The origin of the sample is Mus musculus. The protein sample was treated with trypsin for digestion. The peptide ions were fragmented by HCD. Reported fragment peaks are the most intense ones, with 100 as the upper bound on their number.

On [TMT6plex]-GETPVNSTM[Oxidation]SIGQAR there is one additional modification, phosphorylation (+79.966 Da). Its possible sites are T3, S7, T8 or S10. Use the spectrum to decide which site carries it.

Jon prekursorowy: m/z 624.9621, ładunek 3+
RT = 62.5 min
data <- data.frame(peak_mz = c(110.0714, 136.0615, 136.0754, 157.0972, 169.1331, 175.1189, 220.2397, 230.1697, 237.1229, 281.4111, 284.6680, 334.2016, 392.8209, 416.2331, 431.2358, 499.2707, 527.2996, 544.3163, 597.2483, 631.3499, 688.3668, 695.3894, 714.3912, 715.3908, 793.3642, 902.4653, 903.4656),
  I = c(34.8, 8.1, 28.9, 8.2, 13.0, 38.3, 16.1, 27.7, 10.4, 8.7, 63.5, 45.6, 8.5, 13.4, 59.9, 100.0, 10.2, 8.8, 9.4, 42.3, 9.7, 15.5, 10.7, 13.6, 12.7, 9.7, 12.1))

Putting the modification on T3 matches b3 at 597.2483 and b5 at 793.3642; putting it on S7 does not. b3 at 597.2483 and b5 at 793.3642 can be matched with the modification on T3, but not with it on T8. Localization to T3 is in line with b3 at 597.2483, y6 at 631.3499 and b5 at 793.3642; localization to S10 is not. The site turns out to be T3: [TMT6plex]-GET[Phospho]PVNSTM[Oxidation]SIGQAR.

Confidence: 99%
Assignments: 175.1189 y1, 230.1697 intact tag, 416.2331 b2, 431.2358 y4, 499.2707 b3-H3PO4, 527.2996 y5-NH3, 544.3163 y5, 597.2483 b3, 631.3499 y6, 695.3894 b5-H3PO4, 714.3912 y7-CH4SO, 793.3642 b5, 902.4653 y9-CH4SO